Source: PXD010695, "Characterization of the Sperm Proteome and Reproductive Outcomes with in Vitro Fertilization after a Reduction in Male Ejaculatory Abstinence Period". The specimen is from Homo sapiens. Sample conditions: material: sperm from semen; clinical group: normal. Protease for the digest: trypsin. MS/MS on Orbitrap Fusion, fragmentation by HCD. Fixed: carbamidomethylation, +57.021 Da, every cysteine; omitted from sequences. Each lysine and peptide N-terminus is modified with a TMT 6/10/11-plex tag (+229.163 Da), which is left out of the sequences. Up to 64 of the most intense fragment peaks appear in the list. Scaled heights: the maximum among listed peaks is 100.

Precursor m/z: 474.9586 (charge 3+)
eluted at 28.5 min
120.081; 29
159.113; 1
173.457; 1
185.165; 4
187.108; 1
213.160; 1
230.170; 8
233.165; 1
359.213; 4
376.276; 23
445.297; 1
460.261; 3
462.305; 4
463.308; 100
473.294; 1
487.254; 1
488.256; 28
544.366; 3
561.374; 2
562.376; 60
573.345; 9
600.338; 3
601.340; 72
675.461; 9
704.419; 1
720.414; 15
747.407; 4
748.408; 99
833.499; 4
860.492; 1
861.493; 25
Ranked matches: {"EELFIVSK": "99%"}
Mods: only the fixed ones | Calculated monoisotopic mass: 1421.8536 Da | Error: +0.3 ppm | Intensity explained: 96% | Bonds covered: 7 of 7 | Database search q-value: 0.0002 | Species: Homo sapiens | Precursor neutral mass: 1421.854 Da | Residues whose order the peaks leave open: none
Peaks accounted for: 376.28 y1; 463.31 y2; 562.38 y3; 675.46 y4; 359.21 b1; 488.26 b2; 601.34 b3; 748.41 b4; 861.49 b5; 445.30 y2-18; 544.37 y3-18; 460.26 a2; 573.35 a3; 720.41 a4; 833.50 a5; 159.11 internal-VS-28; 185.17 internal-IV-28; 187.11 internal-VS; 213.16 internal-IV; 120.08 imm. F; 230.17 tag ion